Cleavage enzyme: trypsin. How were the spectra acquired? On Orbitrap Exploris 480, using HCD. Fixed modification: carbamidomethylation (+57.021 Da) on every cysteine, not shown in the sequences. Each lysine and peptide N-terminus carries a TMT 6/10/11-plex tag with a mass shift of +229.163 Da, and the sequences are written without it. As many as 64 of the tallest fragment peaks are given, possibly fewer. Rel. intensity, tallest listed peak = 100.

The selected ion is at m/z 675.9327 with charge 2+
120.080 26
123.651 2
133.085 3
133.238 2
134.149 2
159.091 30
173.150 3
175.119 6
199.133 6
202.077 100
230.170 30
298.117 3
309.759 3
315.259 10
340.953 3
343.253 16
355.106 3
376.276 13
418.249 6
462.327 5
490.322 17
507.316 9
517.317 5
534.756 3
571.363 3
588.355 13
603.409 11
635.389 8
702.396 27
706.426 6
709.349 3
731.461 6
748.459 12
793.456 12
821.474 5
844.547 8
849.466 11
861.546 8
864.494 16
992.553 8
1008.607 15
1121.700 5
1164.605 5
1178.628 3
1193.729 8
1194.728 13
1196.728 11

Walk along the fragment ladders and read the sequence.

A neutral mass of 1349.851 Da follows from the precursor at m/z 675.9327 with charge 2+.

Stepping through the y ions from the C-terminus, beginning from water plus a proton (19.018):
y1 376.276: +357.258 = K(+229.16)
y2 507.316: +131.040 = M
y? 748.459: +241.143 = a gap that may be L/I + Q (this step gives no order)
y? 861.546: +113.087 = L/I
y? 1008.607: +147.061 = F
The gap from the last y ion to the whole peptide (MH+) is 342.25, which corresponds to L/I with the terminal +229.16

b fragments, read from the N-terminus, starting with one proton (1.007):
b1 343.253: +342.246 = L/I with the terminal +229.16
b2 490.322: +147.069 = F
b3 603.409: +113.087 = L/I
b? 731.461: +128.052 = a gap that may be Q, or A + G (this step gives no order)
b? 844.547: +113.086 = L/I
Remainder from the last b ion to MH+ minus water: 488.30 = a gap that may be K(+229.16) + M (this step gives no order)

Result: LFL<gap 128.052>LMK, incomplete where a mass is shown. L is written for L/I.

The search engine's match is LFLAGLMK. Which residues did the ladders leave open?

- AG: calculated 128.059, observed 128.052
Peptide mass: 1349.851 Da (calculated).

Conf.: almost certain
Assigned peaks:
m/z 376.276: y1
m/z 507.316: y2
m/z 748.459: y5
m/z 861.546: y6
m/z 1008.607: y7
m/z 343.253: b1
m/z 490.322: b2
m/z 603.409: b3
m/z 731.461: b5
m/z 844.547: b6
m/z 315.259: a1
m/z 462.327: a2
m/z 120.080: imm F
m/z 230.170: intact tag